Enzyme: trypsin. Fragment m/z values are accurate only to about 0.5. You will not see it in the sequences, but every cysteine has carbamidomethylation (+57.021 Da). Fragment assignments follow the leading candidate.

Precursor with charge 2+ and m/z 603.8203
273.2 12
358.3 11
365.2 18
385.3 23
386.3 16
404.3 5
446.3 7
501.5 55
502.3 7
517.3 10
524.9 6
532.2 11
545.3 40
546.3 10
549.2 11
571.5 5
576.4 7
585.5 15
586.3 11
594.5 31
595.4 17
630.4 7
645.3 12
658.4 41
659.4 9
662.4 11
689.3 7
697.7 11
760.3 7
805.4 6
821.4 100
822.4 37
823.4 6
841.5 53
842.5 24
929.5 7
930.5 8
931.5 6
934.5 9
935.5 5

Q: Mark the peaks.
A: 385.3 [y3 +PIR] | 545.3 [y4 +C] | 658.4 [y5 +L] | 821.4 [y6 +Y] | 934.5 [y7 +I] | 524.9 [y8++ +N] | 273.2 [b3 +TGN] | 549.2 [b5 +IY] | 662.4 [b6 +L] | 532.2 [b5-NH3] | 645.3 [b6-NH3] | 805.4 [b7-NH3] | 594.5 [p-H2O++] | 546.3 [y4 M+1] | 659.4 [y5 M+1] | 935.5 [y7 M+1]

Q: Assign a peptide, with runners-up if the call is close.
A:
1. TGNIYLCPIR (prob. 0.99)

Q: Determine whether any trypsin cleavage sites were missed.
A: Count: 0.